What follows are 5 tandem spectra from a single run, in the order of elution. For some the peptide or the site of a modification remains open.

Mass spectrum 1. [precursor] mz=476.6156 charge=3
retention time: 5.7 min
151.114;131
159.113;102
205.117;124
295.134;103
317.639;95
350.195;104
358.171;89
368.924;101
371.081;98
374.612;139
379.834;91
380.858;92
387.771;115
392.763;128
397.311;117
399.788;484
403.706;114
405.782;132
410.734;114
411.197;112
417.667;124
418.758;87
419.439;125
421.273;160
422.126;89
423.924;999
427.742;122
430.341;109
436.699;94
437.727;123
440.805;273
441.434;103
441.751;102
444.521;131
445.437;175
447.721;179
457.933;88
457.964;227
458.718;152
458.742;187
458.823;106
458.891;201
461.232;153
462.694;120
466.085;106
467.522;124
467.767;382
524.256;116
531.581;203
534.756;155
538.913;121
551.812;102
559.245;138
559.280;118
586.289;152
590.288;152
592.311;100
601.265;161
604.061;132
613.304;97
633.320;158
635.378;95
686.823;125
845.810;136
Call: unidentified

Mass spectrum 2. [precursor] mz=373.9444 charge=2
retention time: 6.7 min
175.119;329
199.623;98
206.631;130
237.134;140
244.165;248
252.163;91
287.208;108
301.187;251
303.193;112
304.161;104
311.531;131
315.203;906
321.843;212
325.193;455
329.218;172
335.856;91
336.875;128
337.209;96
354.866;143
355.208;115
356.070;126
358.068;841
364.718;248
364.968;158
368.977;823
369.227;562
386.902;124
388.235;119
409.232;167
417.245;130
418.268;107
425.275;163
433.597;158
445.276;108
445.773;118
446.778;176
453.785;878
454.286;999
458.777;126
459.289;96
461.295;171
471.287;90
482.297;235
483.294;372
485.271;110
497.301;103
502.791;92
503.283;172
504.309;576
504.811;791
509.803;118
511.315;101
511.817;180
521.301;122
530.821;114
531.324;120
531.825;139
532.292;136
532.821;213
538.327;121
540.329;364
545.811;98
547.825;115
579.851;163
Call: unidentified

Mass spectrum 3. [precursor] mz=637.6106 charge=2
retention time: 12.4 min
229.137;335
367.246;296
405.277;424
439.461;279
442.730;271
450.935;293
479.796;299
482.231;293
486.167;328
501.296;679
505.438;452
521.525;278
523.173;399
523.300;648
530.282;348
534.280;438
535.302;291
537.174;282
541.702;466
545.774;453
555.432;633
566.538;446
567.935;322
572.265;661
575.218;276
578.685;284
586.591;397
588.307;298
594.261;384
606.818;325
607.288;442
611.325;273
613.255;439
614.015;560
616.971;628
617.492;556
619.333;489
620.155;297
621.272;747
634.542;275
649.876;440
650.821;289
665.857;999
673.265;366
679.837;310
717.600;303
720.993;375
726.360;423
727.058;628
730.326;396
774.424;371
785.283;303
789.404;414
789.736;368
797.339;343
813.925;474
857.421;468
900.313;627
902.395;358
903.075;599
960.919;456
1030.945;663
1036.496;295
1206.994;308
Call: unknown

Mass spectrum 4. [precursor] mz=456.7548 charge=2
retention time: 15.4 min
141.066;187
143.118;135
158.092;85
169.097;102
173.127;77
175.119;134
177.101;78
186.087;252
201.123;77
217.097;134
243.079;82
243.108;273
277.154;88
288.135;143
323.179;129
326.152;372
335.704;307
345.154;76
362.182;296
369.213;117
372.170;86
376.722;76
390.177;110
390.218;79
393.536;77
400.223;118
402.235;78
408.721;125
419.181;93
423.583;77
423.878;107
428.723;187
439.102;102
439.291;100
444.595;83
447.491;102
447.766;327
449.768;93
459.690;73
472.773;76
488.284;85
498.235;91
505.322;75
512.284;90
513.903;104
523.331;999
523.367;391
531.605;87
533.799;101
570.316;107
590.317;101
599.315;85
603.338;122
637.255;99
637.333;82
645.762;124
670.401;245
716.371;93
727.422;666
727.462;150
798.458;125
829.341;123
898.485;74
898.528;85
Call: GGAGPIERR, 0.50
Interpreted peaks:
158.092,a3
175.119,y1
186.087,b3
243.108,b4
335.704,y5^2
670.401,y5
727.422,y6
798.458,y7

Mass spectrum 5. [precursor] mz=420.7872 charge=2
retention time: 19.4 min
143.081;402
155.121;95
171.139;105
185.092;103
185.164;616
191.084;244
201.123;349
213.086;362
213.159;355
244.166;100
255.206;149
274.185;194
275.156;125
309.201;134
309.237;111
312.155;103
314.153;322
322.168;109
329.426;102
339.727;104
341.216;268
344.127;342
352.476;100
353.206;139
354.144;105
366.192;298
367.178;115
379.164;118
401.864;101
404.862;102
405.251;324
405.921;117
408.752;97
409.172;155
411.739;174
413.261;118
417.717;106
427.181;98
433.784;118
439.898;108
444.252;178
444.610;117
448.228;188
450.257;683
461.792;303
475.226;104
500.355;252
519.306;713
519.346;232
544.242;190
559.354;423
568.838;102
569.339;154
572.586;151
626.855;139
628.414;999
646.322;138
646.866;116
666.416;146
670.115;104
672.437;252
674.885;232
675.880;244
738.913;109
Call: unidentified

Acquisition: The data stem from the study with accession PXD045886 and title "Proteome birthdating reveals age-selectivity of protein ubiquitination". The sample was prepared from Homo sapiens. Experimental condition: treatment: vehicle (DMSO). enzyme=trypsin. Run on Orbitrap Fusion Lumos, fragmented with HCD.